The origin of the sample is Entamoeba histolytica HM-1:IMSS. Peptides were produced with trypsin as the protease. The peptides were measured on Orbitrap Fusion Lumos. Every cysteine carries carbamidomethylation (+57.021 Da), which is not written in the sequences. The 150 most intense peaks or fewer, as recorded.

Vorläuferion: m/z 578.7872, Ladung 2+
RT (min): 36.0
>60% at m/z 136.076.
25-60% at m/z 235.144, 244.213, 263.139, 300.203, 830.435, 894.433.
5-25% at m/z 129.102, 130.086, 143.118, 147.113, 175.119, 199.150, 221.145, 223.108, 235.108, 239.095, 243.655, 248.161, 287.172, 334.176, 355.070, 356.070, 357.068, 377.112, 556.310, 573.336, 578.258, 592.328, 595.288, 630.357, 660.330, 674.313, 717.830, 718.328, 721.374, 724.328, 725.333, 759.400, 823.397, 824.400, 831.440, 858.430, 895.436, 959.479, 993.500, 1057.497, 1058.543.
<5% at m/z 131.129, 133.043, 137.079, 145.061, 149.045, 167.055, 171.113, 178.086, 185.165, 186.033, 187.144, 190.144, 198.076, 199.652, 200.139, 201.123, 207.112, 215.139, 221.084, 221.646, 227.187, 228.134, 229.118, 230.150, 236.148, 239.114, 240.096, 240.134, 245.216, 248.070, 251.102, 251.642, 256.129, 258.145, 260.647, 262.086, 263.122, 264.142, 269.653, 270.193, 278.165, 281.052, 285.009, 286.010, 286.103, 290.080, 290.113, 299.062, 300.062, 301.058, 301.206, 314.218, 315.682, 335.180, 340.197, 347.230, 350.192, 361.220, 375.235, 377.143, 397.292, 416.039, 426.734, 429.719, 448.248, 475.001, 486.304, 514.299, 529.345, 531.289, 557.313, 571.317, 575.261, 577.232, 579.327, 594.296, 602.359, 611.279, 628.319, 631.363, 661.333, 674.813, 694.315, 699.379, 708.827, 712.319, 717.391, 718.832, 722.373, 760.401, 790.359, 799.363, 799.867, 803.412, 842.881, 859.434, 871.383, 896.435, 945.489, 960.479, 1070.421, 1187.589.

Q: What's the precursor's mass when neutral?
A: By the relation M = (m/z − 1.00728) × 2, M is 1155.560 Da.

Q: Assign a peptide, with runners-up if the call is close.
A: VYAVEM[Oxidation]SSVR
Posterior probability: 0.99
Other possibilities: nothing close

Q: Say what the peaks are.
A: {"136.08": "immonium Y", "235.14": "a2+", "830.44": "y8-CH4SO+", "894.43": "y8+", "263.14": "b2+", "724.33": "y6+", "823.40": "y7+", "334.18": "b3+", "660.33": "y6-CH4SO+", "759.40": "y7-CH4SO+", "895.44": "y8+ 13C", "831.44": "y8-CH4SO+ 13C", "175.12": "y1+", "595.29": "y5+", "993.50": "y9-CH4SO+", "824.40": "y7+ 13C", "725.33": "y6+ 13C", "1057.50": "y9+", "137.08": "immonium Y 13C", "236.15": "a2+ 13C", "448.25": "y4+", "760.40": "y7-CH4SO+ 13C", "531.29": "y5-CH4SO+", "661.33": "y6-CH4SO+ 13C", "264.14": "b2+ 13C", "361.22": "y3+", "896.44": "y8+ 13C2", "335.18": "b3+ 13C"}

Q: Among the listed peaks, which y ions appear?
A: y1, y3, y4, y5, y6, y7, y8 and y9.